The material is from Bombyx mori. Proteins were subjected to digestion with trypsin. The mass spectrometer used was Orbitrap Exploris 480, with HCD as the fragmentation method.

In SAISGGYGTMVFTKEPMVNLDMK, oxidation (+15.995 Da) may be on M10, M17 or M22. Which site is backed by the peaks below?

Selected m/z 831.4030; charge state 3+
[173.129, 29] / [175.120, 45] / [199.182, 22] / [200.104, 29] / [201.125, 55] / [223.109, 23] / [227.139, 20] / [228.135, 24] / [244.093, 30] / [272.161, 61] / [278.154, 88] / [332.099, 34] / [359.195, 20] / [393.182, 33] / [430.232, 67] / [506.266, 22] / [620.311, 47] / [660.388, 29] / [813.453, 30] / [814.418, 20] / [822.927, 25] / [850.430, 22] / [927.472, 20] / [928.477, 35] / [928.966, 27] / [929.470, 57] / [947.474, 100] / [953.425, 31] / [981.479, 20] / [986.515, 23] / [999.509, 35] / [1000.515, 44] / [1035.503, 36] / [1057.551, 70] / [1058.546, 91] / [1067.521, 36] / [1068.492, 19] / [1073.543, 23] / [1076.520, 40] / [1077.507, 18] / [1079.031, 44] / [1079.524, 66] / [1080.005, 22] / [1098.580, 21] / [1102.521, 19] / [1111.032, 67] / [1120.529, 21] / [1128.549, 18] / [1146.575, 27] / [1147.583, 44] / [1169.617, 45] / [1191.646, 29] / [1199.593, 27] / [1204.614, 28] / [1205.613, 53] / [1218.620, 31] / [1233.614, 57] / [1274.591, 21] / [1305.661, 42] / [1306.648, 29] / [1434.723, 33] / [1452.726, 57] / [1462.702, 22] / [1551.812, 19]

y8+ at 947.474, y11+ at 1305.661 and y12+ at 1452.726 can be explained by M10 but not by M17. Localization to M10 is in line with y2+ at 278.154, y8+ at 947.474 and y12+ at 1452.726; localization to M22 is not. With the modification at M10, the peptide reads SAISGGYGTM(+15.99)VFTKEPMVNLDMK.

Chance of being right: 0.98
Matched peaks:
278.154  y2+
393.182  y3+
506.266  y4+
620.311  y5+
850.430  y7+
947.474  y8+
1076.520  y9+
1204.614  y10+
1305.661  y11+
1452.726  y12+
1551.812  y13+
928.966  y16++
1067.521  y19++
1111.032  y20++
272.161  b3+
359.195  b4+
929.470  y8-H2O+
1434.723  y12-H2O+
1079.031  y20-CH4SO++
1102.521  y20-NH3++
1079.524  y20-CH4SO++ isotope